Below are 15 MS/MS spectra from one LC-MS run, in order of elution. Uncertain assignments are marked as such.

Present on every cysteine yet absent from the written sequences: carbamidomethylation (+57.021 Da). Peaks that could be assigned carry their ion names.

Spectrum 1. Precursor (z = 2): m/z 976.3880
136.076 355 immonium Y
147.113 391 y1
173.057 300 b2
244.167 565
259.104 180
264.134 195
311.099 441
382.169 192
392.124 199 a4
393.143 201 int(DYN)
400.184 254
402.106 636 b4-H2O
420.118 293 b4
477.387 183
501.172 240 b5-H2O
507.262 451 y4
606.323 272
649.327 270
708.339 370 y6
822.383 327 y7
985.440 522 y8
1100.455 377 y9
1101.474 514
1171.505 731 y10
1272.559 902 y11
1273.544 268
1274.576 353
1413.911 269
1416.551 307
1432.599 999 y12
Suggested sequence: DGSCVCTADYNSNSCLK selected as M+1
Assignment confidence: secure, 99%
Explained intensity: 63%
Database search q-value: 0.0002
Measured neutral mass: 1950.761 Da (M+1 peak)
Residues the ladder does not order: D1-G2, S3-C4, S12-N13, S14-L16

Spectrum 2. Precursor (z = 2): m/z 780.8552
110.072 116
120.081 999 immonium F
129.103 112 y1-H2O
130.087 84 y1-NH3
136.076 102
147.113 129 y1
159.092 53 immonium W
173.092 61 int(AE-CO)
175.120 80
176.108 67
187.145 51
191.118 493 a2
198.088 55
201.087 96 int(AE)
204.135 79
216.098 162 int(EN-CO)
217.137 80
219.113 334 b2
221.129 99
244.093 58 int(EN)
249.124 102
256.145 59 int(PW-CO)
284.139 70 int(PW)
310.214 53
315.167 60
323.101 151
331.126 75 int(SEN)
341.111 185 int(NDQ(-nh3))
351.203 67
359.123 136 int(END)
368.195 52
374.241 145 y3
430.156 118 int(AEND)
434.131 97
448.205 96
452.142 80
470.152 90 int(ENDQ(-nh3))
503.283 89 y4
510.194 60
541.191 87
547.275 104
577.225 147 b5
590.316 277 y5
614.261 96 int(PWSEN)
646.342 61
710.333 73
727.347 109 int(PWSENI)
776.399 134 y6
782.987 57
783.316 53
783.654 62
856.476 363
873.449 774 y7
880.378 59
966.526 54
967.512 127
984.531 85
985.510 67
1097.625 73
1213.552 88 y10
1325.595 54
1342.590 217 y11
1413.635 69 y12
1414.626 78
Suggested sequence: FAENDQ(-nh3)PWSENIK
Assignment confidence: favoured, 65%
Runners-up: FAEN(-nh3)DQPWSENIK - outside chance, 10%
Measured neutral mass: 1559.696 Da

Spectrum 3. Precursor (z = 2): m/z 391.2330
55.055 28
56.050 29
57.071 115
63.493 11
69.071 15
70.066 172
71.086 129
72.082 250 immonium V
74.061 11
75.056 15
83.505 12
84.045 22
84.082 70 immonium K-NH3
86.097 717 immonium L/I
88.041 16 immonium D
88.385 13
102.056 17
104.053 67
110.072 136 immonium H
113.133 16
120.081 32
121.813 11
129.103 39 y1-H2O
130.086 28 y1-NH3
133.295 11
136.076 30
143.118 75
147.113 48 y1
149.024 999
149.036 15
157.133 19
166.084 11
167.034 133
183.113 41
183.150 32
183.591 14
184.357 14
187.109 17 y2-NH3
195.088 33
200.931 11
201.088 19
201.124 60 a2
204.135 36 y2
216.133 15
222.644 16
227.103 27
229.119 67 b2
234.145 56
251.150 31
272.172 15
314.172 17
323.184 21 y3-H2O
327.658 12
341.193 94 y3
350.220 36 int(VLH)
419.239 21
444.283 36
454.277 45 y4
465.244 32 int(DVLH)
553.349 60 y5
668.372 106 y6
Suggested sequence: LDVLHGK
Assignment confidence: probable, 95%
Precursor error: +2.6 ppm
Explained intensity: 44%
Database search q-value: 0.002
Measured neutral mass: 780.451 Da
Residues the ladder does not order: none

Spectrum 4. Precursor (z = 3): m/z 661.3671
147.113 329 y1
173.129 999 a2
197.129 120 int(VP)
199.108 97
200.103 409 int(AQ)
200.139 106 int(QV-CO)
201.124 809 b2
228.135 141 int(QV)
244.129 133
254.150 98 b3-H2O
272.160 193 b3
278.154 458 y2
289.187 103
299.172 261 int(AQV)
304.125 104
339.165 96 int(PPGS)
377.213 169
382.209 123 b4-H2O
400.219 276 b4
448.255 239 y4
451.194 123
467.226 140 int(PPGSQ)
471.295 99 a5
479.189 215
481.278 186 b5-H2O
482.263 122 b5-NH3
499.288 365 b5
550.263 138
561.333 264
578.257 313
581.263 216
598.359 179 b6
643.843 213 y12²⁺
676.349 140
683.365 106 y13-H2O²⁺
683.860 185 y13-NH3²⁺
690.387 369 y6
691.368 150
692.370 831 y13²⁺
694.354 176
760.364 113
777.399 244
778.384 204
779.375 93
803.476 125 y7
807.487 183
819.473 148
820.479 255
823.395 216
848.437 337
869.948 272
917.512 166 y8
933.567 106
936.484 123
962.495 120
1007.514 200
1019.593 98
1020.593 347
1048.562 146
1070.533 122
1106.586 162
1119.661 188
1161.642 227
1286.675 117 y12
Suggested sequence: SLAQVVPPGSQNIEIAVMK selected as M+1
Assignment confidence: secure, 99%
Explained intensity: 56%
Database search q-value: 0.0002
Measured neutral mass: 1981.079 Da (M+1 peak)
Residues the ladder does not order: S1-L2, P8-Q11, E14-I15, A16-V17

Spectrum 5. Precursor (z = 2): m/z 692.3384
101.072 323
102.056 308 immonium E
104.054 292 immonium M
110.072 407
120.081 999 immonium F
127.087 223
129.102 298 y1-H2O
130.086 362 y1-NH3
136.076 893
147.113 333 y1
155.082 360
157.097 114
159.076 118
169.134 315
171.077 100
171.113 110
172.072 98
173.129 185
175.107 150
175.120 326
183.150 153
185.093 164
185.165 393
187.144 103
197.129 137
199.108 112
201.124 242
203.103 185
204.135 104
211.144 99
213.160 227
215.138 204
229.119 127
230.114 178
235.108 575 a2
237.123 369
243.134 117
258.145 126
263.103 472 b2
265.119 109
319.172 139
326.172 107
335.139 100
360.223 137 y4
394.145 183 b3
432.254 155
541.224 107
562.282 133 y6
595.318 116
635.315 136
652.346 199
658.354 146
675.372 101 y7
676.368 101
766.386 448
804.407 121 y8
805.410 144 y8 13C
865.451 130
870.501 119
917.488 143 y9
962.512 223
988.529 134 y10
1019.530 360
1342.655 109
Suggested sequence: DFMALELSDGGVK selected as M+2
Assignment confidence: secure, 99%
Explained intensity: 33%
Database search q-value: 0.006
Measured neutral mass: 1382.662 Da (M+2 peak)
Residues the ladder does not order: D1-F2, S8-D9, G10-V12

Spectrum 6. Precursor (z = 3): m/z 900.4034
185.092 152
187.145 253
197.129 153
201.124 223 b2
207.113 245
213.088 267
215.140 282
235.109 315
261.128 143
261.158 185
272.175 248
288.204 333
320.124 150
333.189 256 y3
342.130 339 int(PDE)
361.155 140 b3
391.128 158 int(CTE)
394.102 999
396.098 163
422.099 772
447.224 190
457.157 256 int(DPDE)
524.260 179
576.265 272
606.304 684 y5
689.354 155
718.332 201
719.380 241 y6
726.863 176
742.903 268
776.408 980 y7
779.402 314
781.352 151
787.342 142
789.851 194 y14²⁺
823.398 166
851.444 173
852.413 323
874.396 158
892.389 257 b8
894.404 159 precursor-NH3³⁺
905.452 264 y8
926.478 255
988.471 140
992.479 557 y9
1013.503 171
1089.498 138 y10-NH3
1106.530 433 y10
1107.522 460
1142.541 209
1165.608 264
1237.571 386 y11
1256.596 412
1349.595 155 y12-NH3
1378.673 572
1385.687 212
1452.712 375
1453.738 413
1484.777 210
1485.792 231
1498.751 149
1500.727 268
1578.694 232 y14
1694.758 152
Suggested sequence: SICTELGMIDPDEMNSEGICLSAR selected as M+1
Assignment confidence: secure, 99%
Explained intensity: 33%
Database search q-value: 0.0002
Measured neutral mass: 2698.188 Da (M+1 peak)
Residues the ladder does not order: S1-I2, T4-M8, I9-D10, P11-E13, C20-L21, S22-R24

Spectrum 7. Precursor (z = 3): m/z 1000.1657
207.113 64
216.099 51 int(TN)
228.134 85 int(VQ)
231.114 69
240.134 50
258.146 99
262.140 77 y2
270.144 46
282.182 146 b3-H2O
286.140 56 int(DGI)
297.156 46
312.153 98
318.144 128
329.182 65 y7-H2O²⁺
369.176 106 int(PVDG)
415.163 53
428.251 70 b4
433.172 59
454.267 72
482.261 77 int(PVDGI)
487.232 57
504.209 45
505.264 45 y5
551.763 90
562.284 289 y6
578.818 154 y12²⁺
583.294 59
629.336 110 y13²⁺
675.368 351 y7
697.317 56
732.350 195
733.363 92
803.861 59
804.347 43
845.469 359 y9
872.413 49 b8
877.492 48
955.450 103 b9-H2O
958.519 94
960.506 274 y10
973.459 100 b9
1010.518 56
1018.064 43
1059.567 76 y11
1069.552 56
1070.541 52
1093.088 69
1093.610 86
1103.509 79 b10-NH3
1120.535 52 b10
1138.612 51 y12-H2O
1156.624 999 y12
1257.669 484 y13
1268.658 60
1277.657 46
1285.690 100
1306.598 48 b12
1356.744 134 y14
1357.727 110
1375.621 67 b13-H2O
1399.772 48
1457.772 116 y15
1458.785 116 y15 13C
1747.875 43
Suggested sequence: VTVQTNDNTFADSFTVTPVDGILGGSVDK selected as M+1
Assignment confidence: secure, 99%
Explained intensity: 67%
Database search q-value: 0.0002
Measured neutral mass: 2997.475 Da (M+1 peak)
Residues the ladder does not order: V1-Q4, T5-N8, A11-D12, S13-F14, G21-I22, G25-V27, D28-K29

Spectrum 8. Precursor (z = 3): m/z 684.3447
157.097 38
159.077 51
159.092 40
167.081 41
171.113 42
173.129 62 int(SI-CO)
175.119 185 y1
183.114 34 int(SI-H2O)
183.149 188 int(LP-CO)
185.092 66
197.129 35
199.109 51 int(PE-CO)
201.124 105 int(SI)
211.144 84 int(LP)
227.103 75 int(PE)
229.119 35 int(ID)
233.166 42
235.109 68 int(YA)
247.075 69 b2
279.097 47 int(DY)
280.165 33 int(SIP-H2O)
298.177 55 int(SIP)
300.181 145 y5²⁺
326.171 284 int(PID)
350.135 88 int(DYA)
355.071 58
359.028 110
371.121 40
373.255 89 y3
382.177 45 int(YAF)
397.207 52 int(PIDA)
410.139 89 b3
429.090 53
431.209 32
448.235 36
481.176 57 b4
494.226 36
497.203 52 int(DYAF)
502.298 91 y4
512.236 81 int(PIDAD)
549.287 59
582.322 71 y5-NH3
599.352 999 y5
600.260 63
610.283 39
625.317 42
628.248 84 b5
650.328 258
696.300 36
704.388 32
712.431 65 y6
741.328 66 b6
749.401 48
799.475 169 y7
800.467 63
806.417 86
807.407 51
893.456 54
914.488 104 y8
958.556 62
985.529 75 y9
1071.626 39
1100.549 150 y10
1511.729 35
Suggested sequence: MDYAFLPIDADSIPEVVR
Assignment confidence: secure, 99%
Precursor error: +2.0 ppm
Explained intensity: 70%
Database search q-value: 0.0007
Measured neutral mass: 2050.012 Da
Residues the ladder does not order: M1-D2, P7-I8

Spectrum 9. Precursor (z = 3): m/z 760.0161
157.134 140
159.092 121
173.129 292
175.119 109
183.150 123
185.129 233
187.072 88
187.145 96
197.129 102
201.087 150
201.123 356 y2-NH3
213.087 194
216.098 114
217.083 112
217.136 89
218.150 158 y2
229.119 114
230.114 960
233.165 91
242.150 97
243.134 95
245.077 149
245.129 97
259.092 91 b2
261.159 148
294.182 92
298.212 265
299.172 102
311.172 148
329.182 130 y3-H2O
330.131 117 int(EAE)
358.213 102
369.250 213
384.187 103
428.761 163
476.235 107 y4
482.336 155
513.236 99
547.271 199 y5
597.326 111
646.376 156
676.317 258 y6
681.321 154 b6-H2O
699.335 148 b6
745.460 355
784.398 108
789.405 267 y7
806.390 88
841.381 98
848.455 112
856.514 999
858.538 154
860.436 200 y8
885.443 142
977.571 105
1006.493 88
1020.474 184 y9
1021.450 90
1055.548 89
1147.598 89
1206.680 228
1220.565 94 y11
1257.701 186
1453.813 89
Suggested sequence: EELQQALDEAECALEAEEAK selected as M+2
Assignment confidence: secure, 99%
Explained intensity: 23%
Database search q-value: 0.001
Measured neutral mass: 2277.026 Da (M+2 peak)
Residues the ladder does not order: L3-A6, L7-E9, A10-E11, A19-K20

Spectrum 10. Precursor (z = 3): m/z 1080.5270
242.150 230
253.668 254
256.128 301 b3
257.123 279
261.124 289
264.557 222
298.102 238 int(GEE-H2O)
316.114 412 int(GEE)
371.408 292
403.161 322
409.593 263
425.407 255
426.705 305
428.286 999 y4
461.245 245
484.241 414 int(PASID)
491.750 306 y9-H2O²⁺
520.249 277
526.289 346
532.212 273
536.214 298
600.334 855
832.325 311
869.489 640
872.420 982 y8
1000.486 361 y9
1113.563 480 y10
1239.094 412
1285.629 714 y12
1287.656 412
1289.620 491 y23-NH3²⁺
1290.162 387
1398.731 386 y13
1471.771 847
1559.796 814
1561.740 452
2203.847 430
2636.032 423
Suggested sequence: SAPASIDYVEDSLAQQYLDGLQGEEEPLAK selected as M+3
Assignment confidence: uncertain, 60%
Measured neutral mass: 3238.559 Da (M+3 peak)

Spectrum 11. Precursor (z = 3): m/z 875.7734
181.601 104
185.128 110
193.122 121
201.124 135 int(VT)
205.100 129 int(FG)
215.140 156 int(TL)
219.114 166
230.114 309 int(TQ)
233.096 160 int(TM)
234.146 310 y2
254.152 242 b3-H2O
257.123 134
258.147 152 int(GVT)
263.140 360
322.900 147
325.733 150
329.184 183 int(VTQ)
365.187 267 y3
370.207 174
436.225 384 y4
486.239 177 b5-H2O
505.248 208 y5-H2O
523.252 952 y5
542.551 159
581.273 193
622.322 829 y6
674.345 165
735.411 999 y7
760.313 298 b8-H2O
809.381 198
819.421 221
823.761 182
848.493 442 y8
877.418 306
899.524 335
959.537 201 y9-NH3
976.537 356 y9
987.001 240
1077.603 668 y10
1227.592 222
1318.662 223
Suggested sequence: GTLTMCGGPPPSSFGVTQLIVSAMSK selected as M+2
Assignment confidence: probable, 90%
Explained intensity: 66%
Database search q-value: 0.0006
Measured neutral mass: 2624.298 Da (M+2 peak)
Residues the ladder does not order: G1-V16, S25-K26

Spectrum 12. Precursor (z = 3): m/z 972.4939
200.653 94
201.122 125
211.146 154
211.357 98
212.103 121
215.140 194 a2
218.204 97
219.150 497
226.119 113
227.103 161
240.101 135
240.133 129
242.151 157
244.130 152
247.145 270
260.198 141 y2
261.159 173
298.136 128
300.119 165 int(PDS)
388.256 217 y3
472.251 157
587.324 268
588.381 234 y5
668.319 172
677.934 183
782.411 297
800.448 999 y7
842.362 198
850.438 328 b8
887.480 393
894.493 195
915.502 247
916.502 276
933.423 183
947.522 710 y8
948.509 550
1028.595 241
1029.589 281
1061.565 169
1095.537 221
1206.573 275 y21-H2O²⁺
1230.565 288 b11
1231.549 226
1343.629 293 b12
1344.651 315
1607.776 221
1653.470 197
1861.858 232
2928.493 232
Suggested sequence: IEQLHTGAGYCLFTDFLFPDSIQLK selected as M+2
Assignment confidence: probable, 90%
Explained intensity: 32%
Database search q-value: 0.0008
Measured neutral mass: 2914.460 Da (M+2 peak)
Residues the ladder does not order: I1-A8, G9-C11, F13-L17, P19-D20, S21-I22, L24-K25

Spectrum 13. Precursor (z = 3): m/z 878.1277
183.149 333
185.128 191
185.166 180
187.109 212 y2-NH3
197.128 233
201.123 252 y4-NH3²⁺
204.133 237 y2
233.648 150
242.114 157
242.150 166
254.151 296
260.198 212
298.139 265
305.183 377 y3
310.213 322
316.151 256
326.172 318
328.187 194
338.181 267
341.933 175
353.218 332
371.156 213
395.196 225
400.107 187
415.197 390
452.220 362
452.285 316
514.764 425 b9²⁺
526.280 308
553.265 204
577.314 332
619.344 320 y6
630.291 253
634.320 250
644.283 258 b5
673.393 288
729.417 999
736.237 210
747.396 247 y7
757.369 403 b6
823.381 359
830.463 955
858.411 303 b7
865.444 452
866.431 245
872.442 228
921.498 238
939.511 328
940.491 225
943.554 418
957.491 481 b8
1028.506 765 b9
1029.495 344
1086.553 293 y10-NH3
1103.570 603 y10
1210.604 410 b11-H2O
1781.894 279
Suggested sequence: TYNHQLTVAISWLNEIQNSLTGK selected as M+2
Assignment confidence: probable, 90%
Explained intensity: 31%
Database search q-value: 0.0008
Measured neutral mass: 2631.361 Da (M+2 peak)
Residues the ladder does not order: T1-Q5, I10-L13, N14-I16, N18-L20, G22-K23

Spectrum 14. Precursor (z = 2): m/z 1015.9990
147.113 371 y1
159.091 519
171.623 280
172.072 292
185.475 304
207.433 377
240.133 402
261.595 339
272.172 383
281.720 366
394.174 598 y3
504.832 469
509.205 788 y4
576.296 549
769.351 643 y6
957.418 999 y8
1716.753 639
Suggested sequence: FSIGDVNQLVGMFIDSCK selected as M+1
Assignment confidence: probable, 85%
Explained intensity: 41%
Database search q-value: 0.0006
Measured neutral mass: 2029.983 Da (M+1 peak)
Residues the ladder does not order: F1-V10, G11-M12, F13-I14, S16-C17

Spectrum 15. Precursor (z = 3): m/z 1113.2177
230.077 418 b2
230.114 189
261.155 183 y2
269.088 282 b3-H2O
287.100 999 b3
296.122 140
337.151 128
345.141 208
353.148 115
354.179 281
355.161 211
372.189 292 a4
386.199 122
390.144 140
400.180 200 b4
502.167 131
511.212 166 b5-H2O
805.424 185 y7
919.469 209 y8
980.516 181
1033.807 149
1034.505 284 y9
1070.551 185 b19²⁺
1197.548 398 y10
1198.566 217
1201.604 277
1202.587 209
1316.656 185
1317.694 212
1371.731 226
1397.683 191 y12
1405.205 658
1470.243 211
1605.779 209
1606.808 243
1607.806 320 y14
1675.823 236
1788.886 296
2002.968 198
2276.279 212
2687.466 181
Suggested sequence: DNGIEPIVTLFHFDMPLSIYDNGTSWLNK selected as M+1
Assignment confidence: probable, 90%
Explained intensity: 43%
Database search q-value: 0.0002
Measured neutral mass: 3336.631 Da (M+1 peak)
Residues the ladder does not order: D1-N2, E5-M15, P16-L17, S18-I19, G23-L27, N28-K29

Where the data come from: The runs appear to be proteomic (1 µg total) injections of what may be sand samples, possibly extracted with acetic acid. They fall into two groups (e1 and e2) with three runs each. Digestion of the proteins employed trypsin. Fragment ions were generated by HCD.